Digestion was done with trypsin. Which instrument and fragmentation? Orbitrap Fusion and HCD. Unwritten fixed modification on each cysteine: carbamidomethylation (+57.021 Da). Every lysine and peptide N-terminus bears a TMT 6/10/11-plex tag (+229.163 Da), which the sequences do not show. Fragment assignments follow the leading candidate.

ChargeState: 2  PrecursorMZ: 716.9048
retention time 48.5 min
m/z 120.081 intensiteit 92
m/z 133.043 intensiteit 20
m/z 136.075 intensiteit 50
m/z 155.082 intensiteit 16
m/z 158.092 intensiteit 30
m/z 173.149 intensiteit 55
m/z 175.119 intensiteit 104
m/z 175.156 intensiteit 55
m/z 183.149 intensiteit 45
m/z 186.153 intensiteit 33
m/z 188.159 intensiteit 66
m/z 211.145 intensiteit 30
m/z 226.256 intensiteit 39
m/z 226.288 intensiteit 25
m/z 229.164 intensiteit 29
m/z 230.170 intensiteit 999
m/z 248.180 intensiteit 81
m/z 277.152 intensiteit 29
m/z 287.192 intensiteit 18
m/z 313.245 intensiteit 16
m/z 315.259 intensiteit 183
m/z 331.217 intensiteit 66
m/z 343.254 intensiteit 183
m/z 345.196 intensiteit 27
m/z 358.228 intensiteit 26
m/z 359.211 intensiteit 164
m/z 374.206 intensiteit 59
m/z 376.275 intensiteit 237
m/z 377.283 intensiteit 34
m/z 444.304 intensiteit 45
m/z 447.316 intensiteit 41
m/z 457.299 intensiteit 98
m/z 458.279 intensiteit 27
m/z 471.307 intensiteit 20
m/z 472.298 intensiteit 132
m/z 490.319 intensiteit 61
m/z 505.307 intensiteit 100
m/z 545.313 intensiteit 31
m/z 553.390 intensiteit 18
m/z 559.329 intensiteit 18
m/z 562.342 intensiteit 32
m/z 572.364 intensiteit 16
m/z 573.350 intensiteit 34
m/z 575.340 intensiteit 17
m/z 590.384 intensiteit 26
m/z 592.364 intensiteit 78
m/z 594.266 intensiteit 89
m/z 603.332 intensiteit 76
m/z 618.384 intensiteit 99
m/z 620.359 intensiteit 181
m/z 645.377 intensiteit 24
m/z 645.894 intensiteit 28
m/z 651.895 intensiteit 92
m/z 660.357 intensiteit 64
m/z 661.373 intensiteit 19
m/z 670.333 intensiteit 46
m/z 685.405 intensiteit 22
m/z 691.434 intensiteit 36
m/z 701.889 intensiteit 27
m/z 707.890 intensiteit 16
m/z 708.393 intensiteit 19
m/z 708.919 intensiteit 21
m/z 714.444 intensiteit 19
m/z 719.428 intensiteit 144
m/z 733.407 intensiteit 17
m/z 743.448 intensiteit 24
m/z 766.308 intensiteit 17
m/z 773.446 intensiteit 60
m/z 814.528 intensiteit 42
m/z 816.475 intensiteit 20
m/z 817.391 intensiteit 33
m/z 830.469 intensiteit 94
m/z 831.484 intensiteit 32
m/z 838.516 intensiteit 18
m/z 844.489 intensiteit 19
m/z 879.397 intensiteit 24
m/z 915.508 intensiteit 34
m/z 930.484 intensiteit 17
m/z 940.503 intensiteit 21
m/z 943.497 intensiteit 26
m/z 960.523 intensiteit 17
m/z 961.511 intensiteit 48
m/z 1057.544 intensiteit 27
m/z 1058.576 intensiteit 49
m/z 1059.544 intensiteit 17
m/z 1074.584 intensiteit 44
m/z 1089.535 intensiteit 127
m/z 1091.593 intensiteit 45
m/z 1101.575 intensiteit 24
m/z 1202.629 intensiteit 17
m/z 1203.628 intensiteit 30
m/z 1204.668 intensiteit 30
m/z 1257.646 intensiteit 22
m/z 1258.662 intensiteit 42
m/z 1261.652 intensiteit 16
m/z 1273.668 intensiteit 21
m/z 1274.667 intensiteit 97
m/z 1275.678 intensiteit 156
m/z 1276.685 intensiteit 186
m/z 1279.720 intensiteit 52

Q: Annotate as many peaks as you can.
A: 230.17 [intact tag] | 331.22 [a1] | 359.21 [b1] | 376.28 [y1] | 444.30 [a2] | 472.30 [b2] | 490.32 [y2] | 575.34 [a3] | 603.33 [b3] | 660.36 [b4] | 707.89 [precursor-18^2+] | 708.39 [precursor-17^2+] | 773.45 [y4] | 830.47 [y5] | 943.50 [b6] | 961.51 [y6] | 1057.54 [b7] | 1074.58 [y7]

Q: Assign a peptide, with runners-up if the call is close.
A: ELMGPWNK
Estimated probability: 99%

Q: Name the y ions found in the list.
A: y1, y2, y4, y5, y6 and y7.

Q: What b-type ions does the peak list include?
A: b1, b2, b3, b4, b6 and b7.

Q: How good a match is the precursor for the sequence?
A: The calculated m/z is 716.9048, so the error is 0.0 ppm.